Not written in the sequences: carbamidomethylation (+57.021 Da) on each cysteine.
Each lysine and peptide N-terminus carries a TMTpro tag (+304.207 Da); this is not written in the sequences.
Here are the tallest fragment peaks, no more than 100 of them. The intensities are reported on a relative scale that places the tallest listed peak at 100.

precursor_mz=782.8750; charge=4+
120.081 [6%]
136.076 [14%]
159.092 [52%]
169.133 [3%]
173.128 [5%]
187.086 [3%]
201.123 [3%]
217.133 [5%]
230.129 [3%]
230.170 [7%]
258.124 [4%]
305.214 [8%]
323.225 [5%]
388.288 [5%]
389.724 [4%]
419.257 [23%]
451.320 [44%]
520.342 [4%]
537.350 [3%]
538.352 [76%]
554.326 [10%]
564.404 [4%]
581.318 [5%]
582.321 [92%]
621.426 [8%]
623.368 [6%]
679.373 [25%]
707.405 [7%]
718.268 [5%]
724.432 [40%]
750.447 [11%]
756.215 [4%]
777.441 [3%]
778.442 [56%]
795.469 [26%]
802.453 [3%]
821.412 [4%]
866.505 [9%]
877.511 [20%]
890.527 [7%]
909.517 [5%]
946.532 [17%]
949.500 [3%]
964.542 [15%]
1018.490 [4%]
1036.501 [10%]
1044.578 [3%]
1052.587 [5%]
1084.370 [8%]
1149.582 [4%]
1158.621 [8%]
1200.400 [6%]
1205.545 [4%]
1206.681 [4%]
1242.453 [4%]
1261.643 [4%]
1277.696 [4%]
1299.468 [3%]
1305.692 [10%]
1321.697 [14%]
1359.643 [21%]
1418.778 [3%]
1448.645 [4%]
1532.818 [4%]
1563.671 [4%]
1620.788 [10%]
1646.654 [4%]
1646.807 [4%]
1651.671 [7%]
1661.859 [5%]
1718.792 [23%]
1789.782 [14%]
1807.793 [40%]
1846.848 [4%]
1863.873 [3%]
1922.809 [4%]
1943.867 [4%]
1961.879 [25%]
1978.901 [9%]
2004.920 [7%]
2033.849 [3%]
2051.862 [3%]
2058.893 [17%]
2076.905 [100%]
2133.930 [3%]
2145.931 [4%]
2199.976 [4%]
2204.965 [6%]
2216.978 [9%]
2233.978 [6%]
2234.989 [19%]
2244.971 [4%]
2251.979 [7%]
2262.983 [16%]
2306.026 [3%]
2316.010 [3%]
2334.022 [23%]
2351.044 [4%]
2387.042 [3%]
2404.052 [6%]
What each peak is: b15 2076.905, b2 582.321, y2 538.352, b4 778.442, immonium W 159.092, y1 451.320, y12 1807.793, y3 724.432, y4 795.469, b14 1961.879, b3 679.373, b17 2334.022, b12 1718.792, b1 419.257, b5 877.511, a16 2234.989, b15-H2O 2058.893, b6-H2O 946.532, b16 2262.983, b6 964.542, b9 1321.697, immonium Y 136.076, y12-H2O 1789.782, a4 750.447, a2 554.326, y5 866.505, cleaved tag 305.214, y3-NH3 707.405, y16 2251.979, y16-H2O 2233.978, immonium F 120.081, int SI-CO 173.128, y6 1052.587, b14-H2O 1943.867, y4-NH3++ 389.724, b16-H2O 2244.971, y13 1922.809, b13 1846.848, y10 1563.671, int WA 258.124, int PFD(+37.95)QDD 756.215, y17 2351.044, y2-H2O 520.342, int WA-CO 230.129, int SI 201.123, a17 2306.026, y14 2051.862, b17-H2O 2316.010, y14-H2O 2033.849, b18-H2O 2387.042
Peptide candidates:
1. NYPVVSIEDPFDQDDWAAWSK with a calcium ion in place of two protons (+37.947 Da); the site is not settled: 90%
Measured neutral mass: 3127.471 Da

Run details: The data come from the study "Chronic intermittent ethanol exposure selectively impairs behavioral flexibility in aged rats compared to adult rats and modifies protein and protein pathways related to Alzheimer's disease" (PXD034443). Taxon: Rattus norvegicus. Sample conditions: material: hippocampus; time: young adult (8 weeks old at start); tmt mix: ethanol gavage and water gavage rats; fraction: 22. The digest was prepared with trypsin. Mass spectrometer: Q Exactive HF.